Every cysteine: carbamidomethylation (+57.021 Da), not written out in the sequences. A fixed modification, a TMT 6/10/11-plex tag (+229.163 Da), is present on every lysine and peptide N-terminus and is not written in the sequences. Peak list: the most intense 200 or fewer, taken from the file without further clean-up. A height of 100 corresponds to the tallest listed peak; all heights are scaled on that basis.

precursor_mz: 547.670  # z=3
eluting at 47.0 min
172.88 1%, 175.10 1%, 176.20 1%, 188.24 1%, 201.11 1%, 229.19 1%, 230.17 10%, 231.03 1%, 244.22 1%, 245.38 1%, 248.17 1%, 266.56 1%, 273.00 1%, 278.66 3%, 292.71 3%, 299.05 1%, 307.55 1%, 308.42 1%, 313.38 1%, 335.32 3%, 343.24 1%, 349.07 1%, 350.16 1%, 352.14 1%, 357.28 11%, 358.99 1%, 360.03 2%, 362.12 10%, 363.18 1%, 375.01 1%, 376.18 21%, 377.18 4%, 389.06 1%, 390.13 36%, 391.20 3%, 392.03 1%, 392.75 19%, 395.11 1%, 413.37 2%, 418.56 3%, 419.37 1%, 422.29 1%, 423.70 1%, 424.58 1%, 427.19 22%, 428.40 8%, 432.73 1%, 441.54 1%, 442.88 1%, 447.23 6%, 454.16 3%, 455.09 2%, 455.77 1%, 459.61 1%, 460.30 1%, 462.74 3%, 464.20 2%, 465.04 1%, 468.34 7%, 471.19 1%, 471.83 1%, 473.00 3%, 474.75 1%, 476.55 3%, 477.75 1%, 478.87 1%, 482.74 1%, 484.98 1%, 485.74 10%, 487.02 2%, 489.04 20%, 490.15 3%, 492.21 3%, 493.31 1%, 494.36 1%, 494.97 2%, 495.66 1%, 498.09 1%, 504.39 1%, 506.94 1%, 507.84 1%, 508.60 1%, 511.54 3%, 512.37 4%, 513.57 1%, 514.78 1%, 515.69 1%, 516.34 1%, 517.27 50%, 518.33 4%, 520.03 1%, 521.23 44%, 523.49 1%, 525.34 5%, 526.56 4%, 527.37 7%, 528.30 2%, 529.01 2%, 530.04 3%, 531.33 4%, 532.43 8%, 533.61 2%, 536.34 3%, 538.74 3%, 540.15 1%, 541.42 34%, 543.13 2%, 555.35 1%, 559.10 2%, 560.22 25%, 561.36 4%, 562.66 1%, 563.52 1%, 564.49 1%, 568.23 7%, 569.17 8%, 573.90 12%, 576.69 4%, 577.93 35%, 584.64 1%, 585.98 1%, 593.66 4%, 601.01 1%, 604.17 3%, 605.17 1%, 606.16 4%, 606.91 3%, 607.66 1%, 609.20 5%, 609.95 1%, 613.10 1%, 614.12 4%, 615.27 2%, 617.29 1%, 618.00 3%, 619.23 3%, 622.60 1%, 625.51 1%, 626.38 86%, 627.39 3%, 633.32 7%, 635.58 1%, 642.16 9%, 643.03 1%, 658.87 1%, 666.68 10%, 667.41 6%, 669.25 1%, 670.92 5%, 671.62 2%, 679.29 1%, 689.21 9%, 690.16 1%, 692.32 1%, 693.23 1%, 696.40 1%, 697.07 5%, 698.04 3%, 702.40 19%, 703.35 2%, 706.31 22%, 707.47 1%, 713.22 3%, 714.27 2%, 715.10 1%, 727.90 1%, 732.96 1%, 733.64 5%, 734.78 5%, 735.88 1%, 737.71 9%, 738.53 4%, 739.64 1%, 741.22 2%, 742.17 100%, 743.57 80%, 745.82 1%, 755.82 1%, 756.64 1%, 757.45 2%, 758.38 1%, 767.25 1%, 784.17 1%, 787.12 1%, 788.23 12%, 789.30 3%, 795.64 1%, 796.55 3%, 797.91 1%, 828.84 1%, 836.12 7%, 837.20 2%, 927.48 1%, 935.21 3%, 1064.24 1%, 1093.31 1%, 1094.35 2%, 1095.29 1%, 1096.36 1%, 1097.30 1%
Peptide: CPPLRVEALK
Chance of being right: 99%
Molecular formula: C68[13C]8H131N17[15N]2O18S; Bonds covered: 8 of 9; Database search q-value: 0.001; Source protein: COP9 signalosome complex subunit 1 (Gps1, Q99LD4); Residues: 51-60; Protein's organism: Mus musculus; Order taken from the database: P3-L4
Fragment matches:
  362.12 a1
  376.18 y1
  377.18 y1 isotope
  390.13 b1
  391.20 b1 isotope
  427.19 b5++
  487.02 b2
  489.04 y2
  490.15 y2 isotope
  541.42 b7++
  560.22 y3
  561.36 y3 isotope
  576.69 b8++
  577.93 y8++
  626.38 y9++
  633.32 b9++
  689.21 y4
  690.16 y4 isotope
  697.07 b4
  698.04 b4 isotope
  788.23 y5
  789.30 y5 isotope

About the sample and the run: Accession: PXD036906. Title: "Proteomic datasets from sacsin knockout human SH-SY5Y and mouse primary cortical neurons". The sample was taken from Mus musculus. The digestion used trypsin. Fragment ions were generated by CID. Fragment masses are of low resolution, good to about 0.5 m/z.